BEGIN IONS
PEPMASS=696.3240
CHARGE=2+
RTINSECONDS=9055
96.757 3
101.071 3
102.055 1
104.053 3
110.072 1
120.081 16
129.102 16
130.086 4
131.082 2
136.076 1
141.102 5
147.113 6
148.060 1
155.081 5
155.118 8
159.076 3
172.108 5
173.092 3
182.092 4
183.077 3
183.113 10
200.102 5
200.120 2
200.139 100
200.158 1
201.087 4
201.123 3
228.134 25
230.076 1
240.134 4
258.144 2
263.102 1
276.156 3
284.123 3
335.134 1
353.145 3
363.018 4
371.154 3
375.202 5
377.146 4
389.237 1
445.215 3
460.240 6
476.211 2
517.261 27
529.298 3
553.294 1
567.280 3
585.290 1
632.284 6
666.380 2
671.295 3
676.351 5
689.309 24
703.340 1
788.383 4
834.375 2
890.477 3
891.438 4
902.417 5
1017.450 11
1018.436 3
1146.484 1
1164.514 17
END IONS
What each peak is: {"y1": 147.113, "y2": 276.156, "y4": 460.240, "y5": 517.261, "y6": 632.284, "y7": 689.309, "y8": 788.383, "y9": 902.417, "y10": 1017.450, "y11": 1164.514, "b2": 228.134, "b3": 375.202, "b6": 703.340, "y1-H2O": 129.102, "y1-NH3": 130.086, "y2-H2O": 258.144, "y7-H2O": 671.295, "a2": 200.139, "internal GP": 155.081, "internal DN": 230.076, "internal FD": 263.102, "internal GPSE": 371.154, "internal FDN": 377.146, "internal FDNV": 476.211, "imm. E": 102.055, "imm. F": 120.081}
Proposed peptides:
1) NIFDNVGN[Deamidated]GPSEK [confident, 99%]
Calculated mass: 1390.6365 Da
Precursor error: -2.2 ppm
Bond coverage: 10 of 12
Observed mass: 1390.633 Da
Order taken from the database: N1-I2, P10-S11

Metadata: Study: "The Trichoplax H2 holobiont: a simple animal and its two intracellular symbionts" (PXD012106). The sample was prepared from Trichoplax sp. H2. Experimental condition: material: whole animals. Protease for the digest: trypsin. The spectra come from Q Exactive, and fragmentation was by HCD.